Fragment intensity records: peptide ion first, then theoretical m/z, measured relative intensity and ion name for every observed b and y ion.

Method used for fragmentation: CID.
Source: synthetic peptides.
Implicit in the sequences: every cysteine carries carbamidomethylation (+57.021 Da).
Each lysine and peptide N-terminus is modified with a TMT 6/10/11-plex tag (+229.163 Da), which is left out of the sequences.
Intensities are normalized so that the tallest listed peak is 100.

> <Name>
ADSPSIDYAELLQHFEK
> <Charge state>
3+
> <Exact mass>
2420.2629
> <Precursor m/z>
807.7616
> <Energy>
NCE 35
#Peak m/z | Relative intensity | label
301.2073 | 3.0 | b1
376.2757 | 29.0 | y1
416.2343 | 25.0 | b2
459.2558 | 12.0 | y5^2
503.2663 | 14.0 | b3
505.3183 | 47.0 | y2
600.3190 | 1.0 | b4
636.8611 | 4.0 | y8^2
652.3867 | 100.0 | y3
672.3797 | 5.0 | y9^2
687.3511 | 14.0 | b5
753.9113 | 28.0 | y10^2
789.4457 | 91.0 | y4
800.4351 | 3.0 | b6
811.4248 | 1.0 | y11^2
867.9669 | 2.0 | y12^2
885.4490 | 26.0 | b14^2
915.4621 | 70.0 | b7
917.5042 | 47.0 | y5
958.9832 | 34.0 | b15^2
960.0092 | 9.0 | y14^2
1003.5253 | 15.0 | y15^2
1023.5045 | 13.0 | b16^2
1030.5883 | 25.0 | y6
1061.0387 | 4.0 | y16^2
1078.5254 | 20.0 | b8
1143.6724 | 7.0 | y7
1149.5625 | 11.0 | b9
1272.7150 | 5.0 | y8
1278.6051 | 30.0 | b10
1343.7521 | 2.0 | y9
1391.6892 | 14.0 | b11
1504.7733 | 14.0 | b12
1506.8154 | 3.0 | y10
1632.8318 | 20.0 | b13

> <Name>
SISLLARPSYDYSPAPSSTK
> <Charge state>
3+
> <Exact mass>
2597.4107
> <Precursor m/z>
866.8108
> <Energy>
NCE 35
#Peak m/z | Relative intensity | label
317.2022 | 2.0 | b1
374.7238 | 5.0 | y5^2
376.2757 | 5.0 | y1
430.2863 | 2.0 | b2
477.3234 | 3.0 | y2
485.8160 | 5.0 | b7^2
517.3184 | 3.0 | b3
564.3555 | 5.0 | y3
630.4024 | 5.0 | b4
651.3875 | 6.0 | y4
659.3900 | 2.0 | b10^2
716.9035 | 100.0 | b11^2
743.4865 | 6.0 | b5
748.4402 | 31.0 | y5
798.4352 | 7.0 | b12^2
814.5236 | 7.0 | b6
819.4774 | 5.0 | y6
841.9512 | 20.0 | b13^2
890.4776 | 2.0 | b14^2
892.9545 | 2.0 | y14^2
916.5301 | 20.0 | y7
925.9962 | 23.0 | b15^2
928.4730 | 5.0 | y15^2
970.6247 | 3.0 | b7
974.5225 | 1.0 | b16^2
985.0151 | 5.0 | y16^2
1003.5621 | 7.0 | y8
1018.0385 | 2.0 | b17^2
1041.5571 | 3.0 | y17^2
1061.5546 | 1.0 | b18^2
1085.0731 | 4.0 | y18^2
1112.0784 | 1.0 | b19^2
1141.6151 | 7.0 | y19^2
1166.6255 | 29.0 | y9
1281.6525 | 1.0 | y10
1432.7998 | 3.0 | b11
1628.8005 | 2.0 | y13
1682.8951 | 3.0 | b13
1850.9850 | 2.0 | b15

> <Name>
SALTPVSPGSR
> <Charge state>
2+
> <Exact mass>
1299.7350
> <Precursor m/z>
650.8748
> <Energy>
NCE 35
#Peak m/z | Relative intensity | label
317.2022 | 23.0 | b1
388.2393 | 38.0 | b2
400.7167 | 5.0 | y8^2
416.2252 | 21.0 | y4
501.3234 | 59.0 | b3
503.2572 | 12.0 | y5
602.3256 | 83.0 | y6
699.4238 | 100.0 | b5
798.4922 | 34.0 | b6
800.4261 | 52.0 | y8
885.5243 | 52.0 | b7
913.5101 | 33.0 | y9
984.5472 | 30.0 | y10
1039.5985 | 2.0 | b9
1126.6306 | 10.0 | b10

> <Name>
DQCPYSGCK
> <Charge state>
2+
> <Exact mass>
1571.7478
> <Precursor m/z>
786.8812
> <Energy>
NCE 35
#Peak m/z | Relative intensity | label
345.1971 | 41.0 | b1
376.2757 | 10.0 | y1
470.7416 | 2.0 | y6^2
473.2557 | 21.0 | b2
536.3064 | 7.0 | y2
550.7570 | 1.0 | y7^2
593.3278 | 28.0 | y3
633.2864 | 48.0 | b3
680.3599 | 26.0 | y4
730.3391 | 4.0 | b4
843.4232 | 8.0 | y5
893.4025 | 16.0 | b5
940.4760 | 100.0 | y6
980.4345 | 12.0 | b6
1037.4559 | 6.0 | b7
1100.5066 | 24.0 | y7
1197.4866 | 9.0 | b8
1228.5652 | 22.0 | y8

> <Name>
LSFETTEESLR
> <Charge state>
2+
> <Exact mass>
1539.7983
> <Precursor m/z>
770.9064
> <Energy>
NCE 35
#Peak m/z | Relative intensity | label
288.2030 | 6.2 | y2
343.2543 | 40.6 | b1
375.2350 | 43.8 | y3
430.2863 | 28.1 | b2
482.7327 | 3.1 | y8^2
504.2776 | 71.9 | y4
556.2669 | 6.2 | y9^2
577.3547 | 25.0 | b3
599.7830 | 6.2 | y10^2
633.3203 | 9.4 | y5
706.3973 | 78.1 | b4
734.3679 | 21.9 | y6
807.4450 | 21.9 | b5
835.4156 | 62.5 | y7
908.4927 | 25.0 | b6
964.4582 | 40.6 | y8
1037.5353 | 78.1 | b7
1111.5266 | 43.8 | y9
1166.5779 | 65.6 | b8
1198.5586 | 100.0 | y10
1253.6099 | 37.5 | b9
1366.6940 | 53.1 | b10

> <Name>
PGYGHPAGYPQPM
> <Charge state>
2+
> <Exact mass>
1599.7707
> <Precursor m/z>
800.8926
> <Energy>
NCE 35
#Peak m/z | Relative intensity | label
247.1111 | 7.0 | y2
455.2426 | 5.0 | b7^2
472.2224 | 15.0 | y4
483.7534 | 6.0 | b8^2
547.3077 | 2.0 | b3
565.2850 | 26.0 | b9^2
604.3292 | 3.0 | b4
613.8114 | 9.0 | b10^2
635.2858 | 4.0 | y5
677.8407 | 100.0 | b11^2
692.3073 | 5.0 | y6
726.3671 | 5.0 | b12^2
741.3881 | 36.0 | b5
763.3444 | 1.0 | y7
860.3971 | 17.0 | y8
909.4780 | 10.0 | b7
966.4995 | 7.0 | b8
1054.4774 | 1.0 | y10
1129.5629 | 69.0 | b9
1226.6156 | 1.0 | b10
1354.6742 | 10.0 | b11